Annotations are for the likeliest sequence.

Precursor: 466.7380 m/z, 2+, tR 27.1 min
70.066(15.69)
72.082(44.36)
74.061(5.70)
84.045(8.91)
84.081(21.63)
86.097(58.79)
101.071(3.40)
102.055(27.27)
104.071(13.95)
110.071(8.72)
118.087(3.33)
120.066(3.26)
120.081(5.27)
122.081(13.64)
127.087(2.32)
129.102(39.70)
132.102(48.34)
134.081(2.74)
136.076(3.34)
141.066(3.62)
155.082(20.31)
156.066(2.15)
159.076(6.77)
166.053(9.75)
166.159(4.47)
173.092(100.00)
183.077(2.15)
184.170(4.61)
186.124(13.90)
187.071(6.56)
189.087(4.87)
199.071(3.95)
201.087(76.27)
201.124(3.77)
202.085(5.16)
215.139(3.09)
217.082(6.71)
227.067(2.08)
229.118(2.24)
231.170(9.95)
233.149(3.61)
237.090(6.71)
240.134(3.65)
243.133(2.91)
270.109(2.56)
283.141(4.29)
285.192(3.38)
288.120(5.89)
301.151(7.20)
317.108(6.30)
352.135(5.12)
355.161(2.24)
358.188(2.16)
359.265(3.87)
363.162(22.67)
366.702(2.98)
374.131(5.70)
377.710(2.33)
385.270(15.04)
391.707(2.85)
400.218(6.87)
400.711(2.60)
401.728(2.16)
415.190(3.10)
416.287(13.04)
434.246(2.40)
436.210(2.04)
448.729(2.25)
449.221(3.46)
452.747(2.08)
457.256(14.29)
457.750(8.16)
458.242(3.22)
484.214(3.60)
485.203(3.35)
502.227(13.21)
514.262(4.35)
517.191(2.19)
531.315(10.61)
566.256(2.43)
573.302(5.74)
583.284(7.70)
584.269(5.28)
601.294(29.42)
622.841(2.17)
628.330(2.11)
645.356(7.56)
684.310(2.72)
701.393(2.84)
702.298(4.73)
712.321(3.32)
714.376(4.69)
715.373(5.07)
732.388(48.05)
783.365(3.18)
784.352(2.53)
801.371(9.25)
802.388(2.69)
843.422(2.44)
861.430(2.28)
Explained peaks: 132.10 = y1; 231.17 = y2; 359.27 = y3; 416.29 = y4; 531.32 = y5; 645.36 = y6; 732.39 = y7; 366.70 = y7++; 861.43 = y8; 201.09 = b2; 288.12 = b3; 517.19 = b5; 702.30 = b7; 801.37 = b8; 628.33 = y6-NH3; 714.38 = y7-H2O; 358.19 = y7-NH3++; 843.42 = y8-H2O; 183.08 = b2-H2O; 270.11 = b3-H2O; 783.37 = b8-H2O; 784.35 = b8-NH3; 173.09 = a2; 186.12 = int. GK; 189.09 = int. ES-CO; 199.07 = int. ES-H2O; 217.08 = int. ES; 285.19 = int. GKV; 301.15 = int. DGK; 317.11 = int. SND; 374.13 = int. SNDG; 400.22 = int. DGKV; 72.08 = immonium V; 84.05 = immonium E-H2O; 84.08 = immonium K-NH3; 86.10 = immonium L/I; 102.06 = immonium E
Proposed sequence: AESNDGKVL
Confidence: 0.99
Elemental formula: C38H65N11O16
Theoretical neutral mass: 931.4611 Da
Precursor mass error: +0.4 ppm
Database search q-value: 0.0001
From protein: BCL-6 corepressor (BCOR, Q6W2J9)
Position in protein: 947-955
Measured neutral mass: 931.461 Da
Residues whose order the peaks leave open: none

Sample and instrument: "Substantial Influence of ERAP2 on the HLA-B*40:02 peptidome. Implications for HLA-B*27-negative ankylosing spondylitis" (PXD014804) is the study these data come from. The sample analysed here came from Homo sapiens. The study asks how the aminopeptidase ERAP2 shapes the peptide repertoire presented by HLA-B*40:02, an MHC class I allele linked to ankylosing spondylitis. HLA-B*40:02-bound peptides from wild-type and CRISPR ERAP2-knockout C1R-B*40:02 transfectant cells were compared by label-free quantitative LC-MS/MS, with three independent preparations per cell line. Conditions of this sample: strain: HMy2.C1R transfected with HLA-B*40:02; material: B lymphoblastoid cells; extract: HLA class I-bound peptides (W6/32 immunoaffinity, acid elution). Digestion enzyme: none used. MS/MS on Q Exactive, fragmentation by HCD.